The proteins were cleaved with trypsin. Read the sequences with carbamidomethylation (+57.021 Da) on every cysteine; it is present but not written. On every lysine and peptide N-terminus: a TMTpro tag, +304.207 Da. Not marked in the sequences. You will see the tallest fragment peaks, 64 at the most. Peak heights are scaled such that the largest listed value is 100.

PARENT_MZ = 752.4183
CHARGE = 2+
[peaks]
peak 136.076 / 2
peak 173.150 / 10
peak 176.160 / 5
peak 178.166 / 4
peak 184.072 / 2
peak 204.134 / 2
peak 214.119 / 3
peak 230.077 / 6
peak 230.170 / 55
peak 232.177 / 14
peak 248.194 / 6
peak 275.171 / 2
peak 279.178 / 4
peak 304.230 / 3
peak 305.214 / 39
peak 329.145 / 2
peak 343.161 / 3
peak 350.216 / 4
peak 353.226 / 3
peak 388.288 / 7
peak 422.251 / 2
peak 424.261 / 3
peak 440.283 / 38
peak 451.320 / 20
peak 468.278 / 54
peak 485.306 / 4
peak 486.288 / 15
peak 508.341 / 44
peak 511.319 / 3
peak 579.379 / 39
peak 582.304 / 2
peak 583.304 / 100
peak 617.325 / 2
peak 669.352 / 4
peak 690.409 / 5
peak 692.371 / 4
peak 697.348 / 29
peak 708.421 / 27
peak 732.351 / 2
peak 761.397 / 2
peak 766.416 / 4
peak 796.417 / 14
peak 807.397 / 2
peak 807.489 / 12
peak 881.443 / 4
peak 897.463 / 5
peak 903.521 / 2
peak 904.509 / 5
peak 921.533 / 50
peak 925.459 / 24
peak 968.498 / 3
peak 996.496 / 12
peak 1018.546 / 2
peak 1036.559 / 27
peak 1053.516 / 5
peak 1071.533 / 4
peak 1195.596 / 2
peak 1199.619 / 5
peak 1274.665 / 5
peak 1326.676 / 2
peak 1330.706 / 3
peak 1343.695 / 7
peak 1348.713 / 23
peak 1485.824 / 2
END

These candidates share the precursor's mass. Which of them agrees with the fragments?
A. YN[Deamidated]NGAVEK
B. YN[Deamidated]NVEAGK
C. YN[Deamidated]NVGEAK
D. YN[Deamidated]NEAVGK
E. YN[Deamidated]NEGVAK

Option B.

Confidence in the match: 99%
Marked peaks: 136.08 = Imm-Y, 214.12 = int. NV, 230.08 = int. N[Deamidated]N, 305.21 = intact tag, 329.15 = int. N[Deamidated]NV, 343.16 = int. NVE, 440.28 = a1, 451.32 = y1, 468.28 = b1, 508.34 = y2, 579.38 = y3, 583.30 = b2, 669.35 = a3, 690.41 = y4-18, 697.35 = b3, 708.42 = y4, 796.42 = b4, 807.49 = y5, 897.46 = a5, 903.52 = y6-18, 904.51 = y6-17, 921.53 = y6, 925.46 = b5, 968.50 = a6, 996.50 = b6, 1018.55 = y7-18, 1036.56 = y7, 1053.52 = b7